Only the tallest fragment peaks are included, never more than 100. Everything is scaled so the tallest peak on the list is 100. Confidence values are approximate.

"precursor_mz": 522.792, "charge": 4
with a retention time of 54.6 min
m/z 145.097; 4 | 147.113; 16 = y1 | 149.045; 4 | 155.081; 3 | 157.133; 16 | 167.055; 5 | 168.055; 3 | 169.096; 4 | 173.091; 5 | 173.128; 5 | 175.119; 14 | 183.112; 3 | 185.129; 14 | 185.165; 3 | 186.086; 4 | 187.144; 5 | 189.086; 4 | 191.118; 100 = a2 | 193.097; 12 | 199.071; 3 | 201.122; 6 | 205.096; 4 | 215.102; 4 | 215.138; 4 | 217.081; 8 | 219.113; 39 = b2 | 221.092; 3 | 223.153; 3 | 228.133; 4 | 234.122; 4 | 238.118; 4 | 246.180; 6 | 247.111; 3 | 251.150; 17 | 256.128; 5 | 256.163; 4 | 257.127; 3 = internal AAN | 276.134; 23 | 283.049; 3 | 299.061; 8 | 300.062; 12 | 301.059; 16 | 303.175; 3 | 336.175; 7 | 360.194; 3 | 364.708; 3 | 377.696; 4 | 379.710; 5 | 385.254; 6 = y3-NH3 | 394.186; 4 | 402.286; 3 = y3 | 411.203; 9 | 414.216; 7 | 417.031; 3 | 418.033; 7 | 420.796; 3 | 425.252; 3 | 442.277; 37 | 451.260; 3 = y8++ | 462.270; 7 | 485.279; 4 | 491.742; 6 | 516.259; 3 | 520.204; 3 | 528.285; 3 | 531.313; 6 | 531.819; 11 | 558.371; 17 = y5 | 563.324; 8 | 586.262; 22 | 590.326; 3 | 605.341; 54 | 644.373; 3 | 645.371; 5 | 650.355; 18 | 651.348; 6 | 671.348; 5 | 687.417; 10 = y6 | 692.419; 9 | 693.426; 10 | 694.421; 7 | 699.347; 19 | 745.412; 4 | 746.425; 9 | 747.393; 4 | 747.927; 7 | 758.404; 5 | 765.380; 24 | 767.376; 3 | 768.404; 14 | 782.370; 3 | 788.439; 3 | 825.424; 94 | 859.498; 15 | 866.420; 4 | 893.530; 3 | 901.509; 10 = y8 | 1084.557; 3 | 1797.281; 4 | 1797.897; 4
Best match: FAANINKESIVDVEGVVRK
Confidence: good, 90%
Formula: C92H154N26O29
Calculated mass: 2087.1375 Da
Matched intensity: 21%
Cleavages seen: 6 of 18
From protein: Aspartate--tRNA ligase, cytoplasmic (DARS1, P14868)
Neutral mass: 2087.139 Da
Residues the ladder does not order: F1-A2, A3-V11, D12-V13, G15-V16, V17-R18
Probably mixed in: LHYGDLTDSTCLVK (3+, m/z 522.26): 246.180 y2; 251.150 b2; 414.216 b3; 563.324 y5; 586.262 b5; 650.355 y6; 699.347 b6; 765.380 y7

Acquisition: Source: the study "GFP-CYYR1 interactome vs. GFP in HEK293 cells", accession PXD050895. Origin (species): Homo sapiens. Experimental condition: strain: HEK293; material: cell lysate; extract: GFP-Trap affinity pull-down. The protease used was trypsin. Which instrument and fragmentation? Q Exactive HF-X and HCD.